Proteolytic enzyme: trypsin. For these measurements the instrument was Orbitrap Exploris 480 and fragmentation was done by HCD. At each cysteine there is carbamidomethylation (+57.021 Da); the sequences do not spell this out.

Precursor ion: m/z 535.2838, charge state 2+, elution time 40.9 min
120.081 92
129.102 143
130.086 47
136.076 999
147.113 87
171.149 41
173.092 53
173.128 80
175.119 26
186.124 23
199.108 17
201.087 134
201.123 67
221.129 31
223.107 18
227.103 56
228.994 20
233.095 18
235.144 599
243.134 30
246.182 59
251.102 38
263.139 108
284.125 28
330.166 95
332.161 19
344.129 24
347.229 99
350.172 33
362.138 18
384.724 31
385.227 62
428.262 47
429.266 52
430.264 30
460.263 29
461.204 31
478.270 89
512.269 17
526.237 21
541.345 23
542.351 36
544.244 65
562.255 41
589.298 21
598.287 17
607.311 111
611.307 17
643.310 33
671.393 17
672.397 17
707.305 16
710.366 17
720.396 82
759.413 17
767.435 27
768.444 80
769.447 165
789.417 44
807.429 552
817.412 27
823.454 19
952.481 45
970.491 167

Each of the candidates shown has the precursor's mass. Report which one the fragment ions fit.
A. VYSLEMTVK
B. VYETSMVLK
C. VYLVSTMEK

A
Number of matched b and y ions: 10 for A, 4 for B and 4 for C.

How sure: confident, 99%
Labelled peaks:
129.102,y1-H2O
130.086,y1-NH3
136.076,Y immonium
147.113,y1
173.128,internal SL-CO
201.123,internal SL
223.107,internal YS-CO
233.095,internal MT
235.144,a2
243.134,internal LE
246.182,y2
251.102,internal YS
263.139,b2
330.166,internal SLE
332.161,b3-H2O
344.129,internal EMT-H2O
347.229,y3
350.172,b3
362.138,internal EMT
460.263,y4-H2O
461.204,internal SLEM
478.270,y4
589.298,y5-H2O
607.311,y5
720.396,y6
789.417,y7-H2O
807.429,y7
952.481,y8-H2O
970.491,y8